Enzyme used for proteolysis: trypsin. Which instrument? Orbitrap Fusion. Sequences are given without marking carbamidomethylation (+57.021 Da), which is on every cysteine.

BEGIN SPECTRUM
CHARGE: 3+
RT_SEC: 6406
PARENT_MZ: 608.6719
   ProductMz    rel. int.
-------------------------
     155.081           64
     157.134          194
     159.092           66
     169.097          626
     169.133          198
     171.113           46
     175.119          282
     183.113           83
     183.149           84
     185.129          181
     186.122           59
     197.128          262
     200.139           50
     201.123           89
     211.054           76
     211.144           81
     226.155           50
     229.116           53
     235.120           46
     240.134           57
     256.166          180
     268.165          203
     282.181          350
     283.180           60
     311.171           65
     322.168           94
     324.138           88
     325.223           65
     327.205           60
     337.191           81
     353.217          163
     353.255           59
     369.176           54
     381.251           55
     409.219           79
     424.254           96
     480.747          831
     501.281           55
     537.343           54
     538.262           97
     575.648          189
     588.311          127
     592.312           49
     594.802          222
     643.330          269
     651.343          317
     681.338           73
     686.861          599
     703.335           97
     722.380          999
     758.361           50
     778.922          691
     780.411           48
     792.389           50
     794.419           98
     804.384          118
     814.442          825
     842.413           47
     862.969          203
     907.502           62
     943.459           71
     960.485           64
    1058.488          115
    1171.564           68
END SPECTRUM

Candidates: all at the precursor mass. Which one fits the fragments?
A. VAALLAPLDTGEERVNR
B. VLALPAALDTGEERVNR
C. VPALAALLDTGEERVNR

Best fit: C

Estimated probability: 0.99
Assignments: 722.380 is y13++ | 480.747 is y8++ | 814.442 is y15++ | 778.922 is y14++ | 169.097 is int(PA) | 686.861 is y12++ | 282.181 is int(PAL) | 651.343 is y11++ | 175.119 is y1 | 197.128 is b2 | 594.802 is y10++ | 268.165 is b3 | 862.969 is y16++ | 169.133 is a2 | 157.134 is int(AL-CO) | 575.648 is y16+++ | 185.129 is int(AL) | 256.166 is int(ALA) | 353.217 is int(PALA) | 1058.488 is y9-NH3 | 538.262 is y9++ | 424.254 is int(PALAA) | 201.123 is int(LD-CO) | 337.191 is y5++ | 943.459 is y8-NH3 | 1171.564 is y10-NH3 | 960.485 is y8 | 327.205 is int(ALAA) | 353.255 is a4 | 381.251 is b4 | 537.343 is int(PALAAL) | 229.116 is int(LD) | 842.413 is y7-NH3